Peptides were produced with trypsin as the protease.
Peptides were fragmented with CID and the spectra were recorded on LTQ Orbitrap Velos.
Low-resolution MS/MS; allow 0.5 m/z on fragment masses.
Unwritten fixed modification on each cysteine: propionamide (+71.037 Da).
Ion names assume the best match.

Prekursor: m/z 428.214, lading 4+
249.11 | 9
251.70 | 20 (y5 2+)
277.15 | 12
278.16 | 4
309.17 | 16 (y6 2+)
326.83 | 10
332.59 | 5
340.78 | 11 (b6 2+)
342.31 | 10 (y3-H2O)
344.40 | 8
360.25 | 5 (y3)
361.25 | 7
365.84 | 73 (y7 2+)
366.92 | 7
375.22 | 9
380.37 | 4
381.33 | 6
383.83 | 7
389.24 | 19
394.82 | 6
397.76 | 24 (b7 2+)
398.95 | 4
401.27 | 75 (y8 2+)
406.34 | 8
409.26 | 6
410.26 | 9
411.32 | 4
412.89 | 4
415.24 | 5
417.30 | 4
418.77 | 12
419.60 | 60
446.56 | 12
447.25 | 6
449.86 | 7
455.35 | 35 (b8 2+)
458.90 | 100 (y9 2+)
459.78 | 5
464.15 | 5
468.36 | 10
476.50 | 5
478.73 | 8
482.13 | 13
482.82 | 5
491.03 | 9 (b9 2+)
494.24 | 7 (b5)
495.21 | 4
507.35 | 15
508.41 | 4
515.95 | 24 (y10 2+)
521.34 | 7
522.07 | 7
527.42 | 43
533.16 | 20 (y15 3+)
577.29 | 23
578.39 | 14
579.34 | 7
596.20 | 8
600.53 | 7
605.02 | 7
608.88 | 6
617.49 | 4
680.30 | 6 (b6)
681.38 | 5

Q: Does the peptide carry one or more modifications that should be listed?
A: No, none.

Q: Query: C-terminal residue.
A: Arginine (R)

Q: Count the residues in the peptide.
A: The peptide has 16 residues.

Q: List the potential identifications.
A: IGHADWNDAIDAAGKR
Assignment confidence: 99%
Close rivals: none

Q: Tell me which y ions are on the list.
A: y3, y5, y6, y7, y8, y9, y10 and y15.

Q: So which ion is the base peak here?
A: It is y9 2+ at m/z 458.90: the last 9 residues (DAIDAAGKR), charge 2+.

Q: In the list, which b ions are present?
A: b5, b6, b7, b8 and b9.